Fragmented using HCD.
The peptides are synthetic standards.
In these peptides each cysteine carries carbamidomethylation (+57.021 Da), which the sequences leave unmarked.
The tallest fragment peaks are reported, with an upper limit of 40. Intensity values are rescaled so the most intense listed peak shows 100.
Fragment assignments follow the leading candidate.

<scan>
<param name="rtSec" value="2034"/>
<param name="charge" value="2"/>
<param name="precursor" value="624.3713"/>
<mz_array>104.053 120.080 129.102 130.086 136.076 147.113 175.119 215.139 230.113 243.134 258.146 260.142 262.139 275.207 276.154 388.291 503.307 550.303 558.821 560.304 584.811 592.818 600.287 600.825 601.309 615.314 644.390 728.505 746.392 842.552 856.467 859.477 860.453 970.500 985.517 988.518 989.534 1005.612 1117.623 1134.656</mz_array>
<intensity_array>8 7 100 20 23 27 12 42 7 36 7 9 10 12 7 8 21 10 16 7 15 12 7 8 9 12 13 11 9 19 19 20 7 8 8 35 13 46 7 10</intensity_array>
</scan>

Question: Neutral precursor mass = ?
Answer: (m/z − 1.00728) × 2 = 1246.728 Da.

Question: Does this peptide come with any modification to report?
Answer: No.

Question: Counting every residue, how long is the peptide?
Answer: Residue count: 10.

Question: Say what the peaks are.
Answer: y1 +K (147.11); y2 +K (275.21); y3 +L (388.29); y6 +LQV (728.51); y7 +N (842.55); y8 +Y (1005.61); y8++ (503.31); y9 +E (1134.66); b2 +LE (243.13); b7 (860.45); y1-H2O (129.10); y1-NH3 (130.09); y9-NH3 (1117.62); y9-H2O++ (558.82); b5-H2O (615.31); a2 (215.14); Y immonium (136.08)

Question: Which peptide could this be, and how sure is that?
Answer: LEYNLQVLKK (99%)

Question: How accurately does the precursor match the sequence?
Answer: The deviation from the calculated m/z of 624.3715 is -0.4 ppm.

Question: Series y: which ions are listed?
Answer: y1, y2, y3, y6, y7, y8 and y9.

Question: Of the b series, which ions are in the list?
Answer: b2 and b7.

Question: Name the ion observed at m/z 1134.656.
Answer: The ion observed at m/z 1134.656 is y9. It represents the last 9 residues (EYNLQVLKK), charge 1+.